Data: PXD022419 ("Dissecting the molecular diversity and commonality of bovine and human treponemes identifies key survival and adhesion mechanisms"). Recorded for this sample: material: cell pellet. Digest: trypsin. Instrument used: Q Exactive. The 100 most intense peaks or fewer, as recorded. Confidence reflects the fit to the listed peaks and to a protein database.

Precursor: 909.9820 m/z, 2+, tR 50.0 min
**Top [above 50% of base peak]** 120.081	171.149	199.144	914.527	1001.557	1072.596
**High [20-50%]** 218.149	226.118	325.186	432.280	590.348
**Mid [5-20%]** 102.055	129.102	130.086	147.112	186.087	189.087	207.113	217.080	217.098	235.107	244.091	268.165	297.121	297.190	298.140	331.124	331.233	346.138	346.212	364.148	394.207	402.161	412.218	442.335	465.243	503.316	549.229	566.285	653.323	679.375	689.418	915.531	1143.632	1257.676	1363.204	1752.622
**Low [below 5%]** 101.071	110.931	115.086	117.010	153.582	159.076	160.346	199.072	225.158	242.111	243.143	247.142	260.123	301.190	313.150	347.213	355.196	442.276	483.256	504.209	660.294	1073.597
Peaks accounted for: y1 +K at 147.112; y2 +A at 218.149; y3 +L at 331.233; y4 +T at 432.280; y5 +A at 503.316; y6 +S at 590.348; y7 +V at 689.418; y9 +PQ at 914.527; y10 +S at 1001.557; y11 +A at 1072.596; y12 +A at 1143.632; y13 +N at 1257.676; b2 +VV at 199.144; b3 +F at 346.212; y1-H2O at 129.102; y1-NH3 at 130.086; a2 at 171.149; internal AS at 159.076; internal NA at 186.087; internal SE-CO at 189.087; internal SE-H2O at 199.072; internal FS-CO at 207.113; internal SE at 217.080; internal FS-H2O at 217.098; internal PQ at 226.118; internal FS at 235.107; internal SAT-H2O at 242.111; internal EN at 244.091; internal VF at 247.142; internal SAT at 260.123; internal SPQ at 313.150; internal PQV at 325.186; internal SEN at 331.124; internal FSE-H2O at 346.138; internal FSE at 364.148; internal SENA at 402.161; internal SPQV at 412.218; internal PQVSA at 483.256; Q immonium at 101.071; E immonium at 102.055; F immonium at 120.081; b3 isotope at 347.213; y9 isotope at 915.531; y11 isotope at 1073.597
Interpretation: VVFSENAASPQVSATLAK
Probability correct: 0.99
Modified residues: none; Molecular formula: C80H131N21O27; Bonds covered: 14 of 17; Precursor neutral mass: 1817.949 Da